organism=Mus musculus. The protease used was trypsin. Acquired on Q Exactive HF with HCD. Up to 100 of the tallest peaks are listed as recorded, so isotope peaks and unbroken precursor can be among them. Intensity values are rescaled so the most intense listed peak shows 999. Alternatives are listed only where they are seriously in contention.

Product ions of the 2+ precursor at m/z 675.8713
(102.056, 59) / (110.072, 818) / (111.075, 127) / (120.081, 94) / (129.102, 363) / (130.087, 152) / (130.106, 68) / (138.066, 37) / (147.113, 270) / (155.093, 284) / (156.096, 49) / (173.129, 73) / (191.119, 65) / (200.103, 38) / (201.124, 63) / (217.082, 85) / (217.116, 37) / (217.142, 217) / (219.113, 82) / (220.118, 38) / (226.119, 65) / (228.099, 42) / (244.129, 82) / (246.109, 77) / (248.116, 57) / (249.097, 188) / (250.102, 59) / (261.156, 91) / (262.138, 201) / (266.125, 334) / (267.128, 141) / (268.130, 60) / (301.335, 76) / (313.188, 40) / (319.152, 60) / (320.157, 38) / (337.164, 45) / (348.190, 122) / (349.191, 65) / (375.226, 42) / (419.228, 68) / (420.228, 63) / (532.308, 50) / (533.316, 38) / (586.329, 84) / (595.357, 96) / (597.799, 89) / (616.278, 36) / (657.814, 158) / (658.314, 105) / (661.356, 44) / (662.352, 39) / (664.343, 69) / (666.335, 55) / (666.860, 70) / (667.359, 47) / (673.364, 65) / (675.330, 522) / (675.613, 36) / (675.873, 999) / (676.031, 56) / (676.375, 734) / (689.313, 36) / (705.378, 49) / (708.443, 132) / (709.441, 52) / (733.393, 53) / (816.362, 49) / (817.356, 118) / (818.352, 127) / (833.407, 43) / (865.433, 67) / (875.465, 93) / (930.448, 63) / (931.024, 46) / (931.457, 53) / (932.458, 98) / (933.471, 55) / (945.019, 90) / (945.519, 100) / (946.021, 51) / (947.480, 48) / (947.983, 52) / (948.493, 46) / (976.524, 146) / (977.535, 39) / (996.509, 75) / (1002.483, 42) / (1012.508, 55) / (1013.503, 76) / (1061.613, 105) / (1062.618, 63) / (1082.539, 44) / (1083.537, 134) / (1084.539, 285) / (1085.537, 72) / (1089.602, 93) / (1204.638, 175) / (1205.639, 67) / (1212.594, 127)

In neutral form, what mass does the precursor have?
Evaluating 2 × (m/z − 1.00728) gives 1349.728 Da.

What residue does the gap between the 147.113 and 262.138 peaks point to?
The separation is 115.025, consistent with aspartate (D) at residue mass 115.027.

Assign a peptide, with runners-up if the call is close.
SLVRQGSFTIDK
ID confidence: 99%
Runners-up: nothing close

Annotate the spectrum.
120.081 imm F, 129.102 y(1)-18, 130.087 y(1)-17, 130.106 y(1)-18 M+1, 147.113 y(1), 173.129 a(2), 201.124 b(2), 244.129 y(2)-18, 262.138 y(2), 375.226 y(3), 666.860 precursor-18^2, 667.359 precursor-18^2 M+1, 675.873 precursor^2, 676.375 precursor^2 M+1, 875.465 b(8), 976.524 b(9), 977.535 b(9) M+1, 1061.613 a(10), 1062.618 a(10) M+1, 1089.602 b(10), 1204.638 b(11), 1205.639 b(11) M+1

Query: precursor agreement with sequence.
m/z (calc) = 675.8724; error = -1.7 ppm.

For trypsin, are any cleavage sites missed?
The count is 1, after R4.

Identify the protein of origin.
Centrosomal protein of 170 kDa (Cep170, Q6A065), residues 823 to 834.

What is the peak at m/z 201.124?
m/z 201.124: b(2), the first 2 residues (SL), charge 1+.